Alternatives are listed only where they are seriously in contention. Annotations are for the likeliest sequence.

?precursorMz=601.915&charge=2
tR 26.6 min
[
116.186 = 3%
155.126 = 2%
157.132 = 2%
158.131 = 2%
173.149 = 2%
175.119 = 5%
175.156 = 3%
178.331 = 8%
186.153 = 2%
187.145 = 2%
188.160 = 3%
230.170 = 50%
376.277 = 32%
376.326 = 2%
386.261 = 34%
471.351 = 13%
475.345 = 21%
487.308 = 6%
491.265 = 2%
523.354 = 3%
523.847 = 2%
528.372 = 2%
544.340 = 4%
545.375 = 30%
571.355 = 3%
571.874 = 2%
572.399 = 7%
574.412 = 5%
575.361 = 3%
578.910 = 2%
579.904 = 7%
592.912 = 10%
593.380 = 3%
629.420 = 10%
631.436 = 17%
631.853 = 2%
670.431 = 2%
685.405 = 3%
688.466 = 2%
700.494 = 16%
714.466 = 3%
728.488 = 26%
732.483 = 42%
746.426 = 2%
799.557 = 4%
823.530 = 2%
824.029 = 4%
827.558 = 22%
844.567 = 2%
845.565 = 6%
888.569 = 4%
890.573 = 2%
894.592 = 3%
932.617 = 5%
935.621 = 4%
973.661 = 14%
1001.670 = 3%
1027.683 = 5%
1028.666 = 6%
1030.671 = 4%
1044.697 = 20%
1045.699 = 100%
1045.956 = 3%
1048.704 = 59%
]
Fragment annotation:
y_1 376.28
y_2 475.35
y_3 574.41
y_4 631.44
y_5 732.48
y_6++ 545.38
b_2 471.35
b_3 572.40
b_4 629.42
b_5 728.49
b_6 827.56
y_5-H2O 714.47
a_5 700.49
a_6 799.56
parent-H2O++ 592.91
whole tag 230.17
First choice: IK(tmt)TGVVK(tmt)
ID confidence: 0.99
Close rivals: none
Mods: a TMT 6/10/11-plex tag on K2 and a TMT 6/10/11-plex tag on K7 | Intensity explained: 46% | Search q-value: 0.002 | Source protein: Tubulin-specific chaperone A (TBCA, O75347) | Location: 11-17 | Taxon: Homo sapiens | Observed mass: 1201.815 Da

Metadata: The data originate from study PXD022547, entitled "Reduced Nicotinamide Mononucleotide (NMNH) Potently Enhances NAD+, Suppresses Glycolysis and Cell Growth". Biological source: Homo sapiens. Sample details: material: cultured cells. The protease here was trypsin. The fragmentation method was HCD, and the measurements were made on Orbitrap Fusion Lumos.